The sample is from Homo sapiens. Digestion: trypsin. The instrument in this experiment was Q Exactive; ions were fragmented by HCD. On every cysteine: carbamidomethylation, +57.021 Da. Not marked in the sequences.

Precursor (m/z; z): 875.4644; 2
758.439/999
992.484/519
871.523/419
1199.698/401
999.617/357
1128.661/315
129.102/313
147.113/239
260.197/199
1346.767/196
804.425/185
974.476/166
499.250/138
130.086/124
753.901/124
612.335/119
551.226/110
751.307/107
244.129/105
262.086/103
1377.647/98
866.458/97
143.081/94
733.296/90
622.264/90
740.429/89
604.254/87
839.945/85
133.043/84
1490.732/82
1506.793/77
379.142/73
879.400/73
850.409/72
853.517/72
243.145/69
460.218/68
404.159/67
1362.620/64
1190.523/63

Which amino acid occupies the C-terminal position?
Lysine (K)

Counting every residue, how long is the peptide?
It has 16 residues.

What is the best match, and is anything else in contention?
AATCFAEKLPSSNLLK
Assignment confidence: firm

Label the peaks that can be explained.
y1 = 147.113, y2 = 260.197, y7 = 758.439, y8 = 871.523, y9 = 999.617, y10 = 1128.661, y11 = 1199.698, y12 = 1346.767, y13 = 1506.793, y13^2 = 753.901, y14^2 = 804.425, y15^2 = 839.945, b2 = 143.081, b3 = 244.129, b4 = 404.159, b5 = 551.226, b6 = 622.264, b7 = 751.307, b8 = 879.400, b9 = 992.484, b13 = 1377.647, b14 = 1490.732, y1-H2O = 129.102, y1-NH3 = 130.086, y7-H2O = 740.429, y8-H2O = 853.517, b6-H2O = 604.254, b7-H2O = 733.296, b9-H2O = 974.476, p-H2O^2 = 866.458, int. TC = 262.086, int. CFA = 379.142, int. PSSNL = 499.250, int. PSSNLL = 612.335, immonium C(cam) = 133.043

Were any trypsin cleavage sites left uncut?
Yes; the enzyme missed 1, after K8.